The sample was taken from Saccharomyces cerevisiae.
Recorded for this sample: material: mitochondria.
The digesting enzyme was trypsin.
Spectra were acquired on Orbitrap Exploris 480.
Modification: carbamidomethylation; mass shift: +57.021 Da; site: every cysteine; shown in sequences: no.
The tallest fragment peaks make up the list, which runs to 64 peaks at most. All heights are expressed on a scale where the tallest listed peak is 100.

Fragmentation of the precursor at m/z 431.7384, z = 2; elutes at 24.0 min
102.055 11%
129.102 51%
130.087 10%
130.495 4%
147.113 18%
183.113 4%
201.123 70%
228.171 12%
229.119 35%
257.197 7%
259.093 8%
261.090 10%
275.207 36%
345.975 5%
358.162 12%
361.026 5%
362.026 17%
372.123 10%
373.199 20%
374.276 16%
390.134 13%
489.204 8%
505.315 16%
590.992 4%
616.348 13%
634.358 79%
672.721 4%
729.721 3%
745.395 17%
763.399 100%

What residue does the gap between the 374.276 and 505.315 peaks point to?
With a residue mass of 131.040, methionine (M) matches the gap of 131.039.

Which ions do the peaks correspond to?
147.113 (y1 +K), 275.207 (y2 +K), 374.276 (y3 +V), 505.315 (y4 +M), 634.358 (y5 +E), 763.399 (y6 +E), 229.119 (b2 +VE), 358.162 (b3 +E), 489.204 (b4 +M), 129.102 (y1-H2O), 130.087 (y1-NH3), 257.197 (y2-H2O), 616.348 (y5-H2O), 745.395 (y6-H2O), 373.199 (y6-H2O++), 201.123 (a2), 228.171 (internal VK), 259.093 (internal EE), 261.090 (internal EM), 372.123 (internal EEM-H2O), 390.134 (internal EEM), 102.055 (Imm-E)

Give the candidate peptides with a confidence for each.
VEEMVKK (almost certain, 99%)